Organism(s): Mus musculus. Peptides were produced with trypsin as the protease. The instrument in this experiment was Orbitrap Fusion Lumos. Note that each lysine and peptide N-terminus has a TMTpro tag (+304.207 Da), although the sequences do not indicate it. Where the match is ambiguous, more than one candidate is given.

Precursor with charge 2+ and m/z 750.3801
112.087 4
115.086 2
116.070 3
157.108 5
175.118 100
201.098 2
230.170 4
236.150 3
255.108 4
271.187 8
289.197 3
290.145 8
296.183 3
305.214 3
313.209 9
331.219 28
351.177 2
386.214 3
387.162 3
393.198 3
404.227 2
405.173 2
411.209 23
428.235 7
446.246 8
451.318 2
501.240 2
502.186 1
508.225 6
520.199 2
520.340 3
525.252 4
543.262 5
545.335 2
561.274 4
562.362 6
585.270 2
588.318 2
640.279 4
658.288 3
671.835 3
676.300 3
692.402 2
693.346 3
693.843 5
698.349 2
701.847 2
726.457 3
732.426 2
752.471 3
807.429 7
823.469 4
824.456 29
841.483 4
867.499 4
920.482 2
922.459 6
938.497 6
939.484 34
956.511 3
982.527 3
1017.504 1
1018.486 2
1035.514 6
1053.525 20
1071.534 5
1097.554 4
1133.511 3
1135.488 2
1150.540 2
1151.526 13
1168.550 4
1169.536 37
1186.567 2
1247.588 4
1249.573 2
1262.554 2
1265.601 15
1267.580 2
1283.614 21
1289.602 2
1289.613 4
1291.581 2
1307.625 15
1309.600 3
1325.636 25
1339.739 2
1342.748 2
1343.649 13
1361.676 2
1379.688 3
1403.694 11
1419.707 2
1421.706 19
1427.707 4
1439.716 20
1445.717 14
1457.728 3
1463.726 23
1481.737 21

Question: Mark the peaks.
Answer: 175.12 (y1 +R) | 331.22 (y2 +R) | 446.25 (y3 +D) | 561.27 (y4 +D) | 676.30 (y5 +D) | 562.36 (b2 +TR) | 824.46 (b4 +FD) | 939.48 (b5 +D) | 1169.54 (b7 +DD) | 585.27 (b7++) | 1325.64 (b8 +R) | 157.11 (y1-H2O) | 313.21 (y2-H2O) | 428.24 (y3-H2O) | 543.26 (y4-H2O) | 658.29 (y5-H2O) | 387.16 (y6-H2O++) | 545.34 (b2-NH3) | 692.40 (b3-NH3) | 807.43 (b4-NH3) | 922.46 (b5-NH3) | 1151.53 (b7-H2O) | 1307.63 (b8-H2O) | 502.19 (int. DDDR) | 112.09 (imm(R-NH3)) | 305.21 (cleaved tag)

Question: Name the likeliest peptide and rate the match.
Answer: TRFDDDDRR
Confidence: 0.99

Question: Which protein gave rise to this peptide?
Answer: Lupus La protein homolog (Ssb, P32067), residues 377 to 385.

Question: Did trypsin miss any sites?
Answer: 2 missed: after R2 and R8.